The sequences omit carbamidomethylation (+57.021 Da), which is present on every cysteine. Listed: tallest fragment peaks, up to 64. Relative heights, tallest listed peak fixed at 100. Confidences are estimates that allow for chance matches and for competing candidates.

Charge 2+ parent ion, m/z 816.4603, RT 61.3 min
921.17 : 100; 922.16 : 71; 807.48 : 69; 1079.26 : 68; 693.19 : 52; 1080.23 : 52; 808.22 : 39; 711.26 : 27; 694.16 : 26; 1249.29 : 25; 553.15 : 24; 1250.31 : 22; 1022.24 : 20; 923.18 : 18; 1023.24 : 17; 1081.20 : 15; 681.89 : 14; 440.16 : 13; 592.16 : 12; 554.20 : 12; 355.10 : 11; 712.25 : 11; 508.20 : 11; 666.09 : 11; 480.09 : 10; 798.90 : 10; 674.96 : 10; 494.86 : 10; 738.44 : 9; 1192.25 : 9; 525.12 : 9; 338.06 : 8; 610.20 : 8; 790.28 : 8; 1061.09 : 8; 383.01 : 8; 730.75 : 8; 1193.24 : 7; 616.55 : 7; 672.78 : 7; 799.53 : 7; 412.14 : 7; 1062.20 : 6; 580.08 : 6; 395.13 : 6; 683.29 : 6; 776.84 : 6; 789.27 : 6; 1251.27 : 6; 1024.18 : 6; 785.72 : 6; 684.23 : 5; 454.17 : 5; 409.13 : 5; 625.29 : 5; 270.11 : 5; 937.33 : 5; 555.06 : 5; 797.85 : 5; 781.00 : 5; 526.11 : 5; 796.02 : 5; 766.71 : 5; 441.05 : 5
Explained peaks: y2 +YR = 338.06; y3 +A = 409.13; y4 +A = 480.09; y6 +SV = 666.09; y9 +PSA = 921.17; y10 +T = 1022.24; y11 +G = 1079.26; y12 +L = 1192.25; y13 +G = 1249.29; y13^2+ = 625.29; y14^2+ +I = 681.89; y15^2+ +L = 738.44; y16^2+ +G = 766.71; b3 +VGL = 270.11; b4 +I = 383.01; b5 +G = 440.16; b6 +L = 553.15; b7 +G = 610.20; b8 +T = 711.26; b9 +P = 808.22; b7-H2O = 592.16; b8-H2O = 693.19; b9-H2O = 790.28; a4 = 355.10; a5 = 412.14; a6 = 525.12; a8 = 683.29; precursor-H2O^2+ = 807.48; b5 13C = 441.05; b8-H2O 13C = 694.16; b8 13C = 712.25; y9 13C = 922.16; y11 13C = 1080.23; y12 13C = 1193.24; y13 13C = 1250.31
Candidate peptides:
1) VGLIGLGTPSASVAAYR	99%
PTMs: none | Chemical formula: C73H122N20O22 | Calculated mass: 1630.9043 Da | Precursor error: +1.1 ppm | Share of listed intensity explained: 77% | Precursor neutral mass: 1630.906 Da

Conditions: Protein digestion was performed with trypsin. Fragmented by CID. Fragment tolerance: 0.5 m/z.